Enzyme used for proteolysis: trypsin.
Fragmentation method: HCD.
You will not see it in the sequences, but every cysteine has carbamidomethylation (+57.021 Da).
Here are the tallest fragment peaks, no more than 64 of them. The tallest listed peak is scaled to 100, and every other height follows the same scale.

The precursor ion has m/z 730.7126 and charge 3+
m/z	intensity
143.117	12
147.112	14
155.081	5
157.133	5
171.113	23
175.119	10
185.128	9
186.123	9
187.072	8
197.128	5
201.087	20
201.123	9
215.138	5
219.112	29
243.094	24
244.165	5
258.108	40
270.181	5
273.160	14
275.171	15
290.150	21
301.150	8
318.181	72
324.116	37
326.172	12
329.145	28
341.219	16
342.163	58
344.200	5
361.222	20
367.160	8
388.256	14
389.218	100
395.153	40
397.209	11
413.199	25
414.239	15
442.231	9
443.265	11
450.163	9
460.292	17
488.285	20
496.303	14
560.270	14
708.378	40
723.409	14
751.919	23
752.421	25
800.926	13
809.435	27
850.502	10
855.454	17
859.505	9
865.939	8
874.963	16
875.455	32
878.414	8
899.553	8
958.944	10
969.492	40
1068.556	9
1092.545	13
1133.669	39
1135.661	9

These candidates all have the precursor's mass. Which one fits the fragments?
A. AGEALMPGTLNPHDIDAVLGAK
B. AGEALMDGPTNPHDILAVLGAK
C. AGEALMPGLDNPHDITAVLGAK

B. Ion types: b and y; matched: 9 for A, 13 for B and 9 for C.

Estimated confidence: high, 99%
Peak annotations:
mz,ion
258.11,b3
1133.67,y11
329.15,b4
809.44,y16 2+
752.42,y15 2+ 13C
751.92,y15 2+
341.22,internal AVLG
874.96,y17 2+
275.17,y3
723.41,y14 2+
147.11,y1
388.26,y4
800.93,y16-NH3 2+
201.12,y2-NH3
442.23,b5
899.55,y9
301.15,a4
865.94,y17-H2O 2+
270.18,internal VLG
244.17,y5 2+